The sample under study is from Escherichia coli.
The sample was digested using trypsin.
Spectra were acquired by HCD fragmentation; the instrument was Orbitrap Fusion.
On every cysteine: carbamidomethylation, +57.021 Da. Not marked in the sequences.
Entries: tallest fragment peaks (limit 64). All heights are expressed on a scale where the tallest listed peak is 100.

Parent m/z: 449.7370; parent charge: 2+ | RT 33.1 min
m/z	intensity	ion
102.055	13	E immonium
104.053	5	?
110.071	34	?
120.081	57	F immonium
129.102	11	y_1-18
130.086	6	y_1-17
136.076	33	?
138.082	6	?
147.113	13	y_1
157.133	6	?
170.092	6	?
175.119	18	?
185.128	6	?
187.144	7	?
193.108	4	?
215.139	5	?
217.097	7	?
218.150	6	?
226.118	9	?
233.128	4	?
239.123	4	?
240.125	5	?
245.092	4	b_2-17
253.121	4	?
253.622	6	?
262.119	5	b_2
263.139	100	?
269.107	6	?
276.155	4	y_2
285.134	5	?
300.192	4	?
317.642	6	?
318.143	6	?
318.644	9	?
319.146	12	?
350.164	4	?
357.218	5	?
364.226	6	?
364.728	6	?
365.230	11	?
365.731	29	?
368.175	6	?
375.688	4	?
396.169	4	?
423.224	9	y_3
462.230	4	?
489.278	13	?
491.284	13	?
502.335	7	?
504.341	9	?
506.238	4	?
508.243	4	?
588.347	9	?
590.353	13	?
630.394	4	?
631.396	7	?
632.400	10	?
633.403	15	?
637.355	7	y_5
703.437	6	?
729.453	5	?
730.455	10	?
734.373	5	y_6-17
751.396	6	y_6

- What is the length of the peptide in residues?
  Its length is 7 residues.

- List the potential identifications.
  FNTLFEK
Probability: 98%

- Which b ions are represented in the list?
  b2.